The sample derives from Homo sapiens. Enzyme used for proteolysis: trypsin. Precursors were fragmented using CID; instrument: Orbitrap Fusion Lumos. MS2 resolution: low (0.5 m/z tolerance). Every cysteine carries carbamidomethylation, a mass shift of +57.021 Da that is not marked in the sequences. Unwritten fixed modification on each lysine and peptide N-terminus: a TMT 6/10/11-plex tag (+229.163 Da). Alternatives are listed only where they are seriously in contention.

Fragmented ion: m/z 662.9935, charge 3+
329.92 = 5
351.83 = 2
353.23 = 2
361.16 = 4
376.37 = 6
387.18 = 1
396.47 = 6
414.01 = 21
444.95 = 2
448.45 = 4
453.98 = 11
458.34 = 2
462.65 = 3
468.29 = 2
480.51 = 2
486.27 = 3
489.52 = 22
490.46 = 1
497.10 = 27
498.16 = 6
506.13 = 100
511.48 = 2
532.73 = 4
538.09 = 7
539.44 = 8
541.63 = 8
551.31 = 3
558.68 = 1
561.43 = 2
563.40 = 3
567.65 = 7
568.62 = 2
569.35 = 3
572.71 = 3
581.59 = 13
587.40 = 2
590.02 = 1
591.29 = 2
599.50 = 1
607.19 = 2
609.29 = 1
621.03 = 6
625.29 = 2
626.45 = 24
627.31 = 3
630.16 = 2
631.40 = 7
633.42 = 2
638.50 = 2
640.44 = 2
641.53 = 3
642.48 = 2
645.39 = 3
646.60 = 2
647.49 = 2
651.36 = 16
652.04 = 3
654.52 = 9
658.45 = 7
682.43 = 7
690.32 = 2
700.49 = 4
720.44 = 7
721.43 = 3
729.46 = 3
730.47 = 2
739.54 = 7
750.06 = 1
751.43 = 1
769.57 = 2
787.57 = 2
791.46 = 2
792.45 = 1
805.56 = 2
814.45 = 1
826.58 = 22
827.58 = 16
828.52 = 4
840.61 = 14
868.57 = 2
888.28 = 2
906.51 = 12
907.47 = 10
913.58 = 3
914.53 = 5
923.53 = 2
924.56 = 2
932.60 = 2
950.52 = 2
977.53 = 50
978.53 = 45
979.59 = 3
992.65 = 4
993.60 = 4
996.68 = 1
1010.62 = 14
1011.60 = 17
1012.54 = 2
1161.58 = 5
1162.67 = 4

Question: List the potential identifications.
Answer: METEADAPSPAPSLGER (0.99)

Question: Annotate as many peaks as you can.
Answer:
ion	m/z
y_8++	414.01
b_6++	453.98
b_7++	489.52
y_10++	506.13
y_5+	561.43
a_3+	563.40
b_9++	581.59
y_6+	658.45
b_4+	720.44
b_4+ 13C	721.43
y_7+	729.46
b_5+	791.46
y_8+	826.58
b_6+	906.51
y_9+	913.58
b_7+	977.53
y_10-H2O+	992.65
y_10+	1010.62
b_9+	1161.58

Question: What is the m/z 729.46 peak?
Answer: The peak at m/z 729.46 comes from y_7+, that is, the last 7 residues (APSLGER), charge 1+.

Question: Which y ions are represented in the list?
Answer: y5, y6, y7, y8, y9 and y10.